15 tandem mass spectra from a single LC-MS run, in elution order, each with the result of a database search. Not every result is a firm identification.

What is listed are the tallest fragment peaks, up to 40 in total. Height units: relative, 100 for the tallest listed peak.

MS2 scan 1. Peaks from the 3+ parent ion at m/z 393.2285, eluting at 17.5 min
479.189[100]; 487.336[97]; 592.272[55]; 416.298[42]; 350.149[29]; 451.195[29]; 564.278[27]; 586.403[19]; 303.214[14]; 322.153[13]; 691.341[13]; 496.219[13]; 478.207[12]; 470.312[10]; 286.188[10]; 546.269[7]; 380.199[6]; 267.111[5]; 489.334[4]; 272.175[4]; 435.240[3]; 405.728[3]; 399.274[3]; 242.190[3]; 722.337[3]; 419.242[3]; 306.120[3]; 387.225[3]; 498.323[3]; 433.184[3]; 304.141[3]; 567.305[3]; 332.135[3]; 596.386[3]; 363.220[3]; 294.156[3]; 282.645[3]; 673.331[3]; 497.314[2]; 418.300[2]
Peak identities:
479.189,b4
487.336,y4
592.272,b5
416.298,y3
350.149,b3
451.195,a4
564.278,a5
586.403,y5
303.214,y2
322.153,a3
691.341,b6
470.312,y4-NH3
286.188,y2-NH3
267.111,int(HE)
399.274,y3-NH3
387.225,p-H2O 3+
332.135,b3-H2O
673.331,b6-H2O
Interpretation: [Glu->pyro-Glu]-ETHEIVALKR - moderate, 75%

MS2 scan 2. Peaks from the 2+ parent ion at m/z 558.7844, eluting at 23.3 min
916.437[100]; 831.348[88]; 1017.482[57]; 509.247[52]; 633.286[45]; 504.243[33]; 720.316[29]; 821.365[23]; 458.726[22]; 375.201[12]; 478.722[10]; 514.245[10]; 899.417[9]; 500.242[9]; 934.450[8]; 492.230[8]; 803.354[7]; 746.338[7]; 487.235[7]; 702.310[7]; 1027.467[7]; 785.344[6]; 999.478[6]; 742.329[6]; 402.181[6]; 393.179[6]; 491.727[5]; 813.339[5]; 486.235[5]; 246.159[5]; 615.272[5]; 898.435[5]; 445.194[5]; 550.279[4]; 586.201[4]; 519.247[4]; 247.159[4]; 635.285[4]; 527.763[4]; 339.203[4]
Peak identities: none made
Interpretation: unassigned

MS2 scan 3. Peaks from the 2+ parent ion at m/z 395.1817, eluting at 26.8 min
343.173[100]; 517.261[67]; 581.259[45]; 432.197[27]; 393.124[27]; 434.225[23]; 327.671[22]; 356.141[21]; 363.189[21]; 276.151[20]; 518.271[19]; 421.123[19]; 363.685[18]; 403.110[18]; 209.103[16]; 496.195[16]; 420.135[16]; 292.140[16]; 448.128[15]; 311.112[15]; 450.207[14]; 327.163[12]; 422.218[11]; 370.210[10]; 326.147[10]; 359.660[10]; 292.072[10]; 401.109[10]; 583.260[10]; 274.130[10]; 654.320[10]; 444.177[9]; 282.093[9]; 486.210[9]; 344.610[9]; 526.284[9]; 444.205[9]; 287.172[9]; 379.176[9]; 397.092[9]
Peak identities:
517.261,y5-CH4SO
581.259,y5
434.225,y4
356.141,b3
363.189,y3
276.151,y2
209.103,b2
496.195,b5-H2O
292.140,b3-CH4SO
450.207,b5-CH4SO
359.660,y6 2+
654.320,y6-CH4SO
287.172,int(ASK)
Interpretation: AHM[Oxidation]ASKE - very high, 99%

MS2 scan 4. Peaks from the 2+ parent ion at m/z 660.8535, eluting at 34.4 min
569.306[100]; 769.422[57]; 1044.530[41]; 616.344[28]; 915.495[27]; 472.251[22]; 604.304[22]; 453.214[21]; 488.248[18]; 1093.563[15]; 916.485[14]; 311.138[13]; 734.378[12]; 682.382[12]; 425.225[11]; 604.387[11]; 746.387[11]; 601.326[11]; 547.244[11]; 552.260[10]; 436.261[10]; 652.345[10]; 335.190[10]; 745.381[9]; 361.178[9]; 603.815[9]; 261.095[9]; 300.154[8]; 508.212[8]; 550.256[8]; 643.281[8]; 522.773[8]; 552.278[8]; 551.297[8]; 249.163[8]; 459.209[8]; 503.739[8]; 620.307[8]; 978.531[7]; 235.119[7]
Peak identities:
569.306,y5
769.422,y7
472.251,y4
1093.563,y11
311.138,int(VD[Dehydrated]GG)
734.378,b9-H2O
682.382,y6
652.345,p-NH3 2+
335.190,y3
552.278,b7
551.297,y5-H2O
978.531,y10-H2O
235.119,int(PH)
Interpretation: GAVD[Dehydrated]GGLSIPHSTK - very low, 30%

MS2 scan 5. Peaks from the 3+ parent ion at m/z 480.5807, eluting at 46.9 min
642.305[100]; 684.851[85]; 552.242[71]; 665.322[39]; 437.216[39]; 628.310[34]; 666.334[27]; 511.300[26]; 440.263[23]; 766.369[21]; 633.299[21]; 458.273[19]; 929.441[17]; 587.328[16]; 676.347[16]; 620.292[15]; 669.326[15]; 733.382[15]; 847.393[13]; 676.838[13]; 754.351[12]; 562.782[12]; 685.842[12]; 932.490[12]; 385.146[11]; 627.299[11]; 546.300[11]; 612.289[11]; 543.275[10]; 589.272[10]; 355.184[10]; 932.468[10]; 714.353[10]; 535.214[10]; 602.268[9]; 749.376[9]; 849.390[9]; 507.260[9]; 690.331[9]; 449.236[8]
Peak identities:
684.851,y11 2+
552.242,y4
665.322,y5
437.216,y3
628.310,y10 2+
511.300,b5
440.263,int(IST[Dehydrated]R)
766.369,y6
929.441,y7
543.275,y8 2+
535.214,y4-NH3
Interpretation: AIST[Dehydrated]RYTLDFDR - low, 50% or AIS[Dehydrated]TRYTLDFDR - low, 40%

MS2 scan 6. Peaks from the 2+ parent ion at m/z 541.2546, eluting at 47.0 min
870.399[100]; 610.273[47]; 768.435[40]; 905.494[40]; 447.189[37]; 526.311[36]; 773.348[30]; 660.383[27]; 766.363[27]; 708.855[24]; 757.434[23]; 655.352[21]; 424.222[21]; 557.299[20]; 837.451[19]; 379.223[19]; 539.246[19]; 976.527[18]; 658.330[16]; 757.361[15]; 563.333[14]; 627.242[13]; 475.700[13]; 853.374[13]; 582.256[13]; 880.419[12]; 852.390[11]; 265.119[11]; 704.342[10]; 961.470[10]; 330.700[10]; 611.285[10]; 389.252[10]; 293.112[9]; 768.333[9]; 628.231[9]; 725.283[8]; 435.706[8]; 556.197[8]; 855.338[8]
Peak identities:
870.399,y7
610.273,y5
447.189,int(PYAD)
773.348,y6
424.222,y3
539.246,y4
853.374,y7-NH3
852.390,y7-H2O
435.706,y7 2+
Interpretation: PNPYADYNK - very high, 99%

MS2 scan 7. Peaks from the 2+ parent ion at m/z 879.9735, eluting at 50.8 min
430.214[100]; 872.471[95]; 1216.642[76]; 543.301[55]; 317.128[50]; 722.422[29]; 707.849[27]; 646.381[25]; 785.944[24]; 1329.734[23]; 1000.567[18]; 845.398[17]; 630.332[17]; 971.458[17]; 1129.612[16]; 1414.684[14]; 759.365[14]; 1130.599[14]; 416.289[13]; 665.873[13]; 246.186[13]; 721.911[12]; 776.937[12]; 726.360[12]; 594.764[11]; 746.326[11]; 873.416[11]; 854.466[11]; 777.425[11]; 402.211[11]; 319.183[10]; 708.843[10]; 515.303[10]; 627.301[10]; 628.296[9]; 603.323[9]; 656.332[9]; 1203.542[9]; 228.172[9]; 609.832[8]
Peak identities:
430.214,b4
872.471,y8
1216.642,y11
543.301,b5
317.128,b3
707.849,b13 2+
646.381,y6
785.944,y14 2+
1329.734,y12
1000.567,y9
630.332,b6
1129.612,y10
1414.684,b13
759.365,b7
416.289,y4
721.911,y13 2+
776.937,y14-H2O 2+
854.466,y8-H2O
777.425,y14-NH3 2+
515.303,a5
627.301,int(PETEAV)
228.172,y2-H2O
Interpretation: GMQLISEKPETEAVVK - very high, 99%

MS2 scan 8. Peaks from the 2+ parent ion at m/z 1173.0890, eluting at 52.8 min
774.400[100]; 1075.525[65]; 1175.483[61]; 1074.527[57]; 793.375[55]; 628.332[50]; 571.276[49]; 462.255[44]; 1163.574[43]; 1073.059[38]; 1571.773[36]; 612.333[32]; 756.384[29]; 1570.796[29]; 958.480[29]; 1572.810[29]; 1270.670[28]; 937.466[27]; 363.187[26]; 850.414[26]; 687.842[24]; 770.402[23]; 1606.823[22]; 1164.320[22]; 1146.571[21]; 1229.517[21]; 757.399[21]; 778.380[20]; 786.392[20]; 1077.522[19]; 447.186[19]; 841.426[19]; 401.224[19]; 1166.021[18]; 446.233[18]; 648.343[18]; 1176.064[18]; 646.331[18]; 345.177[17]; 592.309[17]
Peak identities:
774.400,b8
1075.525,y10
628.332,b7-H2O
462.255,y4
1571.773,y15
756.384,b8-H2O
1270.670,b13
363.187,y3
850.414,y16 2+
1606.823,b17-H2O
778.380,y7
786.392,y15 2+
841.426,y16-H2O 2+
446.233,b5
646.331,b7
345.177,y3-H2O
Interpretation: TVTSGSIQPVTQAPQ[Deamidated]AGQMVDTK - moderate, 70% or TVTSGSIQPVTQ[Deamidated]APQAGQMVDTK - very low, 15%

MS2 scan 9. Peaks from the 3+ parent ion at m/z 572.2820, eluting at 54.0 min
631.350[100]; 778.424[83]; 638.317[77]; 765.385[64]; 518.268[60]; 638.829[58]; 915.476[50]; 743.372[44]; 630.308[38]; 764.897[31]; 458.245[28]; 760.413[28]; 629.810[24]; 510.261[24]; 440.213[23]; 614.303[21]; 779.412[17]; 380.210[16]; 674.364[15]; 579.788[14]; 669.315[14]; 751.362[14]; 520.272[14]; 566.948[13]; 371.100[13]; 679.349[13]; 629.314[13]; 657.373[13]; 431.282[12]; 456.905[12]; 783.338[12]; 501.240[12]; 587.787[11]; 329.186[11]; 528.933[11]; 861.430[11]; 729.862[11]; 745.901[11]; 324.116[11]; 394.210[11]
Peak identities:
631.350,y6
778.424,y7
638.317,y11 2+
518.268,y5
915.476,y8
764.897,y14 2+
458.245,y8 2+
760.413,y7-H2O
629.810,y11-NH3 2+
510.261,y14 3+
440.213,b5
669.315,b7
679.349,y12-NH3 2+
629.314,y11-H2O 2+
783.338,b8-NH3
501.240,y5-NH3
587.787,y10 2+
Interpretation: DAAT[Dehydrated]VTQMHFLTGQGR - low, 55% or DAATVT[Dehydrated]QMHFLTGQGR - very low, 15% or D[Dehydrated]AATVTQMHFLTGQGR - very low, 15%

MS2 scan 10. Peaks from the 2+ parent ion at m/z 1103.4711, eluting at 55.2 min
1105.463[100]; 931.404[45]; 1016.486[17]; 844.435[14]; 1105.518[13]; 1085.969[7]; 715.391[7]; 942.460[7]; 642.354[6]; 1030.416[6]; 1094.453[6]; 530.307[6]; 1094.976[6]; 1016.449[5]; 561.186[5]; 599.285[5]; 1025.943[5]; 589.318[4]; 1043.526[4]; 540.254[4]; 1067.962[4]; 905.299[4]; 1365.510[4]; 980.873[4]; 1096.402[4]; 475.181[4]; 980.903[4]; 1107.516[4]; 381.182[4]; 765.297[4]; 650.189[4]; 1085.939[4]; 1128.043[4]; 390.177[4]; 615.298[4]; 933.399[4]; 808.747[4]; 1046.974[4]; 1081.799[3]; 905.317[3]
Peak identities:
931.404,y16 2+
1016.486,y10
844.435,y8
715.391,y7
1030.416,b19 2+
1094.453,p-H2O 2+
530.307,y4
1094.976,p-NH3 2+
980.873,b18 2+
905.317,b8
Interpretation: GTGEPC[Propionamide]C[Propionamide]DWVGDEGAGHFVK - high, 90%

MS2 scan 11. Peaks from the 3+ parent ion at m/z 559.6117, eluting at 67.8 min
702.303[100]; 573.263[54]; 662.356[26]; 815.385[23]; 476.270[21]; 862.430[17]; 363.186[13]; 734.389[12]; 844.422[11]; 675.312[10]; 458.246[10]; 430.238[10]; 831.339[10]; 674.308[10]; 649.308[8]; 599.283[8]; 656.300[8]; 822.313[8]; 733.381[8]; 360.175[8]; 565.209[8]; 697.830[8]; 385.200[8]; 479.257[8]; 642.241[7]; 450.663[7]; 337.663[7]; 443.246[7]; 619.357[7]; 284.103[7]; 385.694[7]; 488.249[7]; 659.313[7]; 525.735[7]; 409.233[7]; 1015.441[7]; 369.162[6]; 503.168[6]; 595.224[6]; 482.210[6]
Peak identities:
702.303,b6
573.263,b5
662.356,y5
815.385,b7
476.270,y4
862.430,y7
363.186,y3
844.422,y7-H2O
674.308,a6
649.308,b11-NH3 2+
733.381,y6
479.257,y8-H2O 2+
Interpretation: SRDVDEIEAWISEK - very high, 99%

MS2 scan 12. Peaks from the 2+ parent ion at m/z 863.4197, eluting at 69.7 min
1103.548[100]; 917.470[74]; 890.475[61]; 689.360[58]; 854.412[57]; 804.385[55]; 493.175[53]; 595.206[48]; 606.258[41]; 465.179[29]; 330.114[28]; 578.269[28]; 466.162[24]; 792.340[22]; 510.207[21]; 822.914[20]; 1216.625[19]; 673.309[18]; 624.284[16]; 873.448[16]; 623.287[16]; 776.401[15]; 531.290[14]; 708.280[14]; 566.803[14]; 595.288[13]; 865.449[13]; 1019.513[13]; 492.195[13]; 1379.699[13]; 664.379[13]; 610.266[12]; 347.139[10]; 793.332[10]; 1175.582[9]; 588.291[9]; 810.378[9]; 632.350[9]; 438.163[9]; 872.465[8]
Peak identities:
1103.548,y10
917.470,y9
689.360,y7
854.412,p-H2O 2+
804.385,y8
493.175,b4-NH3
606.258,b5-NH3
330.114,b3-NH3
792.340,b6-NH3
510.207,b4
1216.625,y11
623.287,b5
531.290,y5
595.288,a5
492.195,b4-H2O
1379.699,y12
610.266,int(M[Oxidation]YIW)
347.139,b3
Interpretation: QAM[Oxidation]YIWIDGTGEGLR - very high, 99%

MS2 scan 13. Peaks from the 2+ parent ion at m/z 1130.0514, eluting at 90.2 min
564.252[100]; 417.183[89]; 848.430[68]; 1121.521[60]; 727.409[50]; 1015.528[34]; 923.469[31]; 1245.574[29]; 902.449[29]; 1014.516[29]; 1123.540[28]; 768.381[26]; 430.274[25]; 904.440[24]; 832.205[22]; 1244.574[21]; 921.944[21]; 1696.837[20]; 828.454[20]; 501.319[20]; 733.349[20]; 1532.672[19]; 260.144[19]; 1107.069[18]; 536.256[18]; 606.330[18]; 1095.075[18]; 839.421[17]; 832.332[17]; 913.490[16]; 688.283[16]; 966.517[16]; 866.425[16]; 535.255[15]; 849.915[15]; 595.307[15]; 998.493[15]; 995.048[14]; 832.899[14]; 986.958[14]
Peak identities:
564.252,b4
417.183,b3
848.430,y17 2+
1121.521,p-NH3 2+
727.409,y7
1015.528,b9
1245.574,b11
902.449,b8
1014.516,y10
430.274,y4
1244.574,y12
828.454,y8
501.319,y5
1532.672,b14
260.144,a2
536.256,a4
839.421,y17-H2O 2+
Interpretation: C[Propionamide]IEFPAGLIDDGETPEAAALR - high, 90%

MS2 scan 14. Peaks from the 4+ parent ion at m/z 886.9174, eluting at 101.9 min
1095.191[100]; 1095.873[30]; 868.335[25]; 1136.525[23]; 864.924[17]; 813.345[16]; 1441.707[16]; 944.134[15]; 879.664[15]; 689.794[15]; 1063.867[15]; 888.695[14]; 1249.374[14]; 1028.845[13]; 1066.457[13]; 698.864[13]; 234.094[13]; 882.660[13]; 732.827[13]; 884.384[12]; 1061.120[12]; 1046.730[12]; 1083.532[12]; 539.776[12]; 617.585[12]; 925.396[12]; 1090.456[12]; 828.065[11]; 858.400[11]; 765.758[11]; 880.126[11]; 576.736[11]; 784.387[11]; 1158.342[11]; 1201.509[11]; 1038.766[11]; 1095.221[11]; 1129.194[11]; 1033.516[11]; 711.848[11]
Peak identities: none made
Interpretation: no confident match

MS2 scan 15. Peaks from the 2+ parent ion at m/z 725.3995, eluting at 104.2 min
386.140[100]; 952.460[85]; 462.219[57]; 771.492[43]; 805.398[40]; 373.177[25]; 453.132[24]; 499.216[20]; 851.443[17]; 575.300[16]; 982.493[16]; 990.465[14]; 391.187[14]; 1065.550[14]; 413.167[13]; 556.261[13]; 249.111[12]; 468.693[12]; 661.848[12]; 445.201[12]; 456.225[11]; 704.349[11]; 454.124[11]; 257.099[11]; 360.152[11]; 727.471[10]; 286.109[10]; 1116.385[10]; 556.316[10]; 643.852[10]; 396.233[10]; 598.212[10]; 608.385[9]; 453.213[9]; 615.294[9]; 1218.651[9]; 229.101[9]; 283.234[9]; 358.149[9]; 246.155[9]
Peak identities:
771.492,y7
453.132,b4
Interpretation: TEC[Trioxidation]ALLGLLLDLK - very low, 35%

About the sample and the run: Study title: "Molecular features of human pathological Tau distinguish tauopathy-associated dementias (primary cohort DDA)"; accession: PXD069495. The sample was prepared from Homo sapiens. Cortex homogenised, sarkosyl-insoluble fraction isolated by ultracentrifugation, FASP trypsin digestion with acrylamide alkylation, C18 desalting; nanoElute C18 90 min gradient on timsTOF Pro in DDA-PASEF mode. Sample conditions: material: cerebral cortex; clinical group: Alzheimer disease; extract: sarkosyl-insoluble fraction. The peptides result from digestion with trypsin. The instrument used was timsTOF Pro.